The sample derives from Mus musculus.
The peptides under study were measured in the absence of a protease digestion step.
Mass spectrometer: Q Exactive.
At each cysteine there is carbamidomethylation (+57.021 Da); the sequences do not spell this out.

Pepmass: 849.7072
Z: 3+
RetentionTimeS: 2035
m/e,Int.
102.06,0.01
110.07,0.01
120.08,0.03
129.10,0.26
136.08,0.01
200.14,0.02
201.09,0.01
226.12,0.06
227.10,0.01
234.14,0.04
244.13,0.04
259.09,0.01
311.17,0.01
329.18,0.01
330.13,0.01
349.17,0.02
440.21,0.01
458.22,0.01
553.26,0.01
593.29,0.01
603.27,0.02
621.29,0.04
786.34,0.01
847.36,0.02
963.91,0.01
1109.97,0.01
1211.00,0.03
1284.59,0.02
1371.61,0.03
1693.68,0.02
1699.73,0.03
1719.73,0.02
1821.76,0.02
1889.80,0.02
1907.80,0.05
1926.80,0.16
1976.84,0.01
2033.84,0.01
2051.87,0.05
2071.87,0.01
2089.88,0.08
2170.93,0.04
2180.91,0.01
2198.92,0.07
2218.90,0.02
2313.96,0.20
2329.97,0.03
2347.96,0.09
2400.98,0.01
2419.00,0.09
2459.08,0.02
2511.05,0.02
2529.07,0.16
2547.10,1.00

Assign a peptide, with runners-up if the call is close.
KAEEYPEEAEEREESTSGFDKS (confident, 99%)

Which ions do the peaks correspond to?
234.14 (y2); 349.17 (y3); 553.26 (y5); 1371.61 (y12); 786.34 (y14++); 1926.80 (y17); 963.91 (y17++); 2089.88 (y18); 1109.97 (y19++); 2347.96 (y20); 2419.00 (y21); 200.14 (b2); 329.18 (b3); 458.22 (b4); 621.29 (b5); 1719.73 (b14); 1907.80 (b16); 2051.87 (b18); 2198.92 (b19); 2313.96 (b20); 2071.87 (y18-H2O); 2329.97 (y20-H2O); 2400.98 (y21-H2O); 311.17 (b3-H2O); 440.21 (b4-H2O); 603.27 (b5-H2O); 1889.80 (b16-H2O); 1976.84 (b17-H2O); 2033.84 (b18-H2O); 2180.91 (b19-H2O); 593.29 (a5); 2170.93 (a19); 2547.10 (precursor); 201.09 (AE internal); 227.10 (PE internal); 244.13 (DK internal); 259.09 (EE internal); 330.13 (AEE internal); 102.06 (imm(E)); 120.08 (imm(F)); 136.08 (imm(Y))

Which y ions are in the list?
y2, y3, y5, y12, y14, y17, y18, y19, y20 and y21.